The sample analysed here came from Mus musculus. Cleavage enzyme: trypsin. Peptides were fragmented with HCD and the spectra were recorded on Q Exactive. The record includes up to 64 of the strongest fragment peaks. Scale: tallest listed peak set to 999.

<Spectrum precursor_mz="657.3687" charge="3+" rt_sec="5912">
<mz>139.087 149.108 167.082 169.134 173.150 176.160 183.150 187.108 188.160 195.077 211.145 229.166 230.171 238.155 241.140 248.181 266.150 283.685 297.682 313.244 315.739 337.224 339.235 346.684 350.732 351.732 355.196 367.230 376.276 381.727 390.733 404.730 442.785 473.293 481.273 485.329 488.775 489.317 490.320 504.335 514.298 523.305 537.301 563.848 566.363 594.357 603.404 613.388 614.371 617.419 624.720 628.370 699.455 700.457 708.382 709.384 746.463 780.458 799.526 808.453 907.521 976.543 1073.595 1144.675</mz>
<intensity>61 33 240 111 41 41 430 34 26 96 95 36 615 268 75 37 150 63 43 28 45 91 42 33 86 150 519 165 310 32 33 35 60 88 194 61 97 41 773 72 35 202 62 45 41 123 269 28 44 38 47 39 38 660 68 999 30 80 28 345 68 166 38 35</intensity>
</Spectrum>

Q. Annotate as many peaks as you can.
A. 183.150 [int. PI-CO], 211.145 [int. PI], 230.171 [whole tag], 241.140 [b2^2+], 297.682 [b3^2+], 339.235 [a1], 346.684 [b4-NH3^2+], 350.732 [y4^2+], 355.196 [b4^2+], 367.230 [b1], 376.276 [y1], 404.730 [b5^2+], 473.293 [y2-NH3], 481.273 [b2], 488.775 [b7-H3PO4^2+], 490.320 [y2], 537.301 [b8-H3PO4^2+], 566.363 [a3], 594.357 [b3], 603.404 [y3], 700.457 [y4], 709.384 [b4], 780.458 [a5], 799.526 [y5], 808.453 [b5], 907.521 [b6], 976.543 [b7-H3PO4], 1073.595 [b8-H3PO4]

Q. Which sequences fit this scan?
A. (+229.16)-HNLDVVS(+79.97)PVPINK(+229.16)
Conf.: almost certain, 99%

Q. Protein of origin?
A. Rho GTPase-activating protein 5 (Arhgap5, P97393), residues 759 to 771.

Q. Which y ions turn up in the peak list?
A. y1, y2, y3, y4 and y5.

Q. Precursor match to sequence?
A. The computed m/z is 657.3674; the error is therefore +2.0 ppm.

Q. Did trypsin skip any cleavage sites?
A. Missed sites: 0.